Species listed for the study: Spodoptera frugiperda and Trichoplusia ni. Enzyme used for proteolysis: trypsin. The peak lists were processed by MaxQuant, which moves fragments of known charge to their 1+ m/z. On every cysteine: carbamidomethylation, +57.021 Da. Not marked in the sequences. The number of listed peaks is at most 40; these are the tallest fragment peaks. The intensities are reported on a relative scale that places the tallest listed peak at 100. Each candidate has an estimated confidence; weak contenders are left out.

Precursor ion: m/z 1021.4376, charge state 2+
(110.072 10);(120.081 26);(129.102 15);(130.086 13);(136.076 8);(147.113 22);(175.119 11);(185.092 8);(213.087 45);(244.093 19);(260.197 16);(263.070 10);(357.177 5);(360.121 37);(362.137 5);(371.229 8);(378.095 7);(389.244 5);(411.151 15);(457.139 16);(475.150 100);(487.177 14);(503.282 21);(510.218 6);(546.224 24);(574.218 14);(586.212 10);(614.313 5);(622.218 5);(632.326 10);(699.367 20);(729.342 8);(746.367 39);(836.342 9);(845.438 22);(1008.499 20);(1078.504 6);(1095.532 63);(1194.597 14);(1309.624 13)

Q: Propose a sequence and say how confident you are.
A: [Gln->pyro-Glu]-QDFPDM[Oxidation]DVSYVNENEIK (99%)

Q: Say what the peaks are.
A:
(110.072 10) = none;(120.081 26) = immonium F;(129.102 15) = y(1)-H2O;(130.086 13) = y(1)-NH3;(136.076 8) = immonium Y;(147.113 22) = y(1);(175.119 11) = none;(185.092 8) = PD-CO internal;(213.087 45) = PD internal;(244.093 19) = NE internal;(260.197 16) = y(2);(263.070 10) = DM[Oxidation] internal;(357.177 5) = NEI internal;(360.121 37) = PDM[Oxidation] internal;(362.137 5) = M[Oxidation]DV internal;(371.229 8) = y(3)-H2O;(378.095 7) = DM[Oxidation]D internal;(389.244 5) = y(3);(411.151 15) = none;(457.139 16) = none;(475.150 100) = PDM[Oxidation]D internal;(487.177 14) = NENE internal;(503.282 21) = y(4);(510.218 6) = none;(546.224 24) = none;(574.218 14) = PDM[Oxidation]DV internal;(586.212 10) = b(5);(614.313 5) = y(5)-H2O;(622.218 5) = none;(632.326 10) = y(5);(699.367 20) = none;(729.342 8) = y(6)-NH3;(746.367 39) = y(6);(836.342 9) = none;(845.438 22) = y(7);(1008.499 20) = y(8);(1078.504 6) = y(9)-NH3;(1095.532 63) = y(9);(1194.597 14) = y(10);(1309.624 13) = y(11)

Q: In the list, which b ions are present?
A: b5.

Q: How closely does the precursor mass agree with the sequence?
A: The error is -0.8 ppm, given a calculated m/z of 1021.4384.

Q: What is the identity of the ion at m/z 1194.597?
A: The peak at m/z 1194.597 belongs to y(10), i.e. the last 10 residues (VSYVNENEIK), charge 1+.